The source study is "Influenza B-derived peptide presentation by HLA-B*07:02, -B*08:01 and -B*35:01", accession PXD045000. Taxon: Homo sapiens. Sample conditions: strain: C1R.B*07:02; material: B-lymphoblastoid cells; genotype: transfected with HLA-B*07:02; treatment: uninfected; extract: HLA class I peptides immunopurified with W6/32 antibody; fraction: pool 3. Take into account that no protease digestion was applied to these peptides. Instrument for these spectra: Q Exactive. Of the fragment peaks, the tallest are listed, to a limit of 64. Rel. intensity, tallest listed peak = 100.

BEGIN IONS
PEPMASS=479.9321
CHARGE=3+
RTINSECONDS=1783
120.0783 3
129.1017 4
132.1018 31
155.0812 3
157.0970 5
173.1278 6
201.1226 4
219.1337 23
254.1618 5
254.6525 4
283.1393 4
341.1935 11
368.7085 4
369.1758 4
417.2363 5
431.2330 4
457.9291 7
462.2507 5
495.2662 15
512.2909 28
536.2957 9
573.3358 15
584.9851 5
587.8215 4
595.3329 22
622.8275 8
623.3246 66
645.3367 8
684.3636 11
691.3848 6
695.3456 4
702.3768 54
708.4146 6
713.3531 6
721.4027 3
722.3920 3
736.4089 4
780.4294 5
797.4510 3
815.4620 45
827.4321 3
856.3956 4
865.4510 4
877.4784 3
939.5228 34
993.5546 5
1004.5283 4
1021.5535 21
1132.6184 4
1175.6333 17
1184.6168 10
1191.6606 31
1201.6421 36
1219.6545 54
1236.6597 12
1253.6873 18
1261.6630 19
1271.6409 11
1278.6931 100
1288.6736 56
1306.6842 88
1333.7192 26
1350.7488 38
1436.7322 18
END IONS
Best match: SPRPGQLERPTSL
P(correct): 0.99
Runners-up: none in contention
Theoretical neutral mass: 1436.7736 Da | Matched intensity: 79% | Neutral mass: 1436.774 Da
Peak annotations: a12 1278.6931, b12 1306.6842, b6 623.3246, b12-H2O 1288.6736, y6 702.3768, b11 1219.6545, y7 815.4620, y12 1350.7488, b11-H2O 1201.6421, y1 132.1018, a11 1191.6606, y12-NH3 1333.7192, y2 219.1337, a6 595.3329, b9 1021.5535, y11 1253.6873, y5 573.3358, b5 495.2662, y11-NH3 1236.6597, y6-H2O 684.3636, b3 341.1935, int. PRPGQ 536.2957, b12-NH3++ 645.3367, a7 708.4146, a2 157.0970, a9 993.5546, int. PR 254.1618, y4 417.2363, b9-NH3 1004.5283, b7++ 368.7085, b8 865.4510, y2-H2O 201.1226, b7 736.4089, int. PGQ 283.1393, y7-H2O 797.4510, int. PG 155.0812